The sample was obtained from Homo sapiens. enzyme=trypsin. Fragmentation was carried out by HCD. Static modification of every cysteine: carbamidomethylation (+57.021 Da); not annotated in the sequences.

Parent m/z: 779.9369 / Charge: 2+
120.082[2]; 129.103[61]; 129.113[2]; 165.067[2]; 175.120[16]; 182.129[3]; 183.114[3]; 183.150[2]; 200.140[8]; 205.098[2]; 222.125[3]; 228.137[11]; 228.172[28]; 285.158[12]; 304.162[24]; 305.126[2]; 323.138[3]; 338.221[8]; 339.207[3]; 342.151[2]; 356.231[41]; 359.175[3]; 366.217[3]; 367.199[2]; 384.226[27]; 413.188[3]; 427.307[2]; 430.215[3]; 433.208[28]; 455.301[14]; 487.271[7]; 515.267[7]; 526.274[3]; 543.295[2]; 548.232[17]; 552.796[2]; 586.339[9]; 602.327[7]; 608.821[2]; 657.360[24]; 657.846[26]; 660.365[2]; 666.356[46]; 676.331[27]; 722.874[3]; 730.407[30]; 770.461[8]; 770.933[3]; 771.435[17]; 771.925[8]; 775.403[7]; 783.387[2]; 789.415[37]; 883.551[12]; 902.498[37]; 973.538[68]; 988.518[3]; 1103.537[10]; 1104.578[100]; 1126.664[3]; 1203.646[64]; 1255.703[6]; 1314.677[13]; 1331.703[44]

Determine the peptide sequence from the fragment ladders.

The uncharged mass of the precursor at m/z 779.9369 (2+) is 1557.859 Da.

y fragments, read from the C-terminus, starting with one water and one proton (19.018):
y1 175.120: +156.102 = R
y2 304.162: +129.042 = E
y3 433.208: +129.046 = E
y4 548.232: +115.024 = D
y5 676.331: +128.099 = K
y6 789.415: +113.084 = L/I
y7 902.498: +113.083 = L/I
y8 973.538: +71.040 = A
y9 1104.578: +131.040 = M
y10 1203.646: +99.068 = V
y11 1331.703: +128.057 = Q
From the final y ion to the full peptide (MH+): 227.16 = a gap that may be K + V (this step gives no order)

From the N-terminus, the b series, with one proton (1.007) as its origin:
b2 228.172: +227.165 = a gap that may be K + V (this step gives no order)
b3 356.231: +128.059 = Q
b4 455.301: +99.070 = V
b5 586.339: +131.038 = M
b7 770.461: +184.122 = a gap that may be A + L/I (this step gives no order)
b8 883.551: +113.090 = L/I
b10 1126.664: +243.113 = a gap that may be D + K, or G + W (this step gives no order)
b11 1255.703: +129.039 = E
Step from the last b ion to MH+ less water: 285.15 = a gap that may be E + R, or V + W (this step gives no order)

Reading, N- to C-terminus: [gap 227.165]QVMALLKDEER (unresolved stretches are given as masses). L = Leu or Ile.

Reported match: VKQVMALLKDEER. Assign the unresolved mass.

227.165 Da is VK, whose residues add up to 227.163.
Its calculated mass is 1557.855 Da, and the precursor gives 1557.859.

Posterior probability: 99%
Fragment annotation:
ion	m/z
imm R	129.113
y1	175.120
internal-QV-CO	200.140
internal-QV	228.137
b2	228.172
y2	304.162
b3-H2O	338.221
b3-NH3	339.207
b3	356.231
internal-QVM	359.175
a4	427.307
internal-QVMA	430.215
y3	433.208
b4	455.301
y8(2+)	487.271
y4	548.232
y9(2+)	552.796
b5	586.339
y10(2+)	602.327
y11-H2O(2+)	657.360
y11-NH3(2+)	657.846
y11(2+)	666.356
y5	676.331
y12(2+)	730.407
b7	770.461
precursor-H2O(2+)	770.933
precursor-NH3(2+)	771.435
y6	789.415
b8	883.551
y7	902.498
y8	973.538
y9	1104.578
b10	1126.664
y10	1203.646
b11	1255.703
y11-NH3	1314.677
y11	1331.703